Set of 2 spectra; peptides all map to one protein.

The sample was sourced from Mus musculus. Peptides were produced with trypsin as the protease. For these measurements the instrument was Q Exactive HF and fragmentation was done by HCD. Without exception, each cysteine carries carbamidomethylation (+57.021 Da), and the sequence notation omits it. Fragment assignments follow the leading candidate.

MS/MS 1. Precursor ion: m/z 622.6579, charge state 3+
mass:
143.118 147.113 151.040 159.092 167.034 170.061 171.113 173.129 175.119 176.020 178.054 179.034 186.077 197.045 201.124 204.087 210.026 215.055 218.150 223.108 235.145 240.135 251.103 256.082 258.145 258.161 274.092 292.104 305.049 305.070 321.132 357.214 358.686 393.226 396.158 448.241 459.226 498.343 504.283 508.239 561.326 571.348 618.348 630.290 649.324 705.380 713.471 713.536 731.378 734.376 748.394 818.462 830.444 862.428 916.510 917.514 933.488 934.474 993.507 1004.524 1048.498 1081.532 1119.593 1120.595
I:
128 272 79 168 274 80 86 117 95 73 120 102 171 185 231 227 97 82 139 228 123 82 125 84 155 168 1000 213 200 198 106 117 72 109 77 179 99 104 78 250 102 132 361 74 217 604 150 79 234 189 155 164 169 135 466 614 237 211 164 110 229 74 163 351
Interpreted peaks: {"147.113": "y1", "201.124": "y2-NH3", "218.150": "y2", "240.135": "b2-H2O", "258.145": "b2", "357.214": "b3", "358.686": "b6-H2O++", "448.241": "y4", "504.283": "b4", "561.326": "y5", "618.348": "y6", "705.380": "y7", "734.376": "b6", "818.462": "y8", "862.428": "b7", "933.488": "y9", "1004.524": "y10", "1048.498": "b9"}
Putative peptide: KEVFTEQADLSGITEAK
Posterior probability: 99%
Close rivals: none

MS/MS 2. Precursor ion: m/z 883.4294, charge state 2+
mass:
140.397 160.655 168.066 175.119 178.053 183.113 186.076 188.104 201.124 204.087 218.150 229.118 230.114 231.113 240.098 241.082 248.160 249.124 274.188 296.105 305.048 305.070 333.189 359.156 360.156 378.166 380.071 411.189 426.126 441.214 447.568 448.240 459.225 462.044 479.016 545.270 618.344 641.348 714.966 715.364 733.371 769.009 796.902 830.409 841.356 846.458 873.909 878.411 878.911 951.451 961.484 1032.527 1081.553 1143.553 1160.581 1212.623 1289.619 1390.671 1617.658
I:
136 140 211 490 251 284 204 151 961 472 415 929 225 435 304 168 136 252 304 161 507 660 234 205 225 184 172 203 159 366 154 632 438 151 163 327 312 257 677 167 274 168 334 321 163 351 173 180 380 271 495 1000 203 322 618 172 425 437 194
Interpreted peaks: {"201.124": "a2", "218.150": "y2", "229.118": "b2", "231.113": "FT-H2O internal", "249.124": "FT internal", "359.156": "TEQ internal", "360.156": "FTE-H2O internal", "378.166": "FTE internal", "448.240": "y4", "459.225": "b4-H2O", "618.344": "y6", "715.364": "y7-H2O", "733.371": "y7", "846.458": "y8", "961.484": "y9", "1032.527": "y10", "1143.553": "y11-NH3", "1160.581": "y11", "1289.619": "y12", "1390.671": "y13"}
Putative peptide: EVFTEQADLS[+27.9949]GITEAK
Posterior probability: 90%
Close rivals: none

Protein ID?
Serine (or cysteine) peptidase inhibitor, clade A, member 3K (Serpina3k, A0A0R4J0I1).

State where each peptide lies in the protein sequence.
KEVFTEQADLSGITEAK (334-350), EVFTEQADLSGITEAK (335-350).

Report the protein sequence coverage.
17 out of 418 residues (4%).